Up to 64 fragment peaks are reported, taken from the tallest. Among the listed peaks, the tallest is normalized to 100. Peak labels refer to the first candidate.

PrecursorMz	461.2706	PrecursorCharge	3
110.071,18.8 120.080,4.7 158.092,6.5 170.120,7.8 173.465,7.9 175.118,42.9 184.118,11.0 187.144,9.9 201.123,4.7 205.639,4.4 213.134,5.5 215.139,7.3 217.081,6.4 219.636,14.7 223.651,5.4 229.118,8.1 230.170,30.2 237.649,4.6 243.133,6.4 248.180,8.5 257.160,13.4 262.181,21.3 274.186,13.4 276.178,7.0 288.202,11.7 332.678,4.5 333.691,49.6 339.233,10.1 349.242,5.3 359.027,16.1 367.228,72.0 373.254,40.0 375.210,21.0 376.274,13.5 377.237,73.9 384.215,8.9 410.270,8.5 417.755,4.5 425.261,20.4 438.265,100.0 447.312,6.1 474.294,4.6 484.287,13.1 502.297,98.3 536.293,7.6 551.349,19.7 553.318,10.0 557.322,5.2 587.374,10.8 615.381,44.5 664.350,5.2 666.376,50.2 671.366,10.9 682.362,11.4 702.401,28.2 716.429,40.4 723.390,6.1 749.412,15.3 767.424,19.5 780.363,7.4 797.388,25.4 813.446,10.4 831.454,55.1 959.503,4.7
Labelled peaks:
175.12 y1 +R
274.19 y2 +V
373.25 y3 +V
502.30 y4 +E
615.38 y5 +L
716.43 y6 +T
831.45 y7 +D
367.23 b1 +(tmt)-H
184.12 b1 2+
438.27 b2 +A
219.64 b2 2+
551.35 b3 +L
276.18 b3 2+
666.38 b4 +D
333.69 b4 2+
767.42 b5 +T
384.22 b5 2+
158.09 y1-NH3
257.16 y2-NH3
484.29 y4-H2O
813.45 y7-H2O
749.41 b5-H2O
375.21 b5-H2O 2+
339.23 a1
410.27 a2
187.14 TL-CO internal
201.12 LD-CO internal
215.14 TL internal
217.08 DT internal
229.12 LD internal
243.13 LE internal
110.07 H immonium
230.17 tag ion
Rank 1: (tmt)-HALDTLEVVR [confident, 99%]
Modifications: a TMT 6/10/11-plex tag on the N-terminus
Error: -2.0 ppm
Share of listed intensity explained: 71%
Bond coverage: 9 of 9
Taxon: Chaetomium thermophilum
Order not shown by the fragments: none
Likely interfering peptide: (tmt)-FPIDEQHIR [z=3] - y2 288.20, y3 425.26, y4 553.32, b3 587.37, y5 682.36, b4 702.40, y6 797.39, b6 959.50

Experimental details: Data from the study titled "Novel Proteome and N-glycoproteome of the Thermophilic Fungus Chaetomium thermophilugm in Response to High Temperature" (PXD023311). organism=Thermochaetoides thermophila. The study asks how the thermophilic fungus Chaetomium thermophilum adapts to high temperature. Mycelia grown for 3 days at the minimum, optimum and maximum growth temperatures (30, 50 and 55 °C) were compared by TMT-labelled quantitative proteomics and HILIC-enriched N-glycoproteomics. Sample details: strain: CGMCC 3.17990; material: mycelium; medium: CCM medium; time: 3 days growth; temperature: 30, 50 and 55 °C mixed in one TMT set; fraction: 17. Protease used: trypsin. Which instrument and fragmentation? Q Exactive Plus and HCD.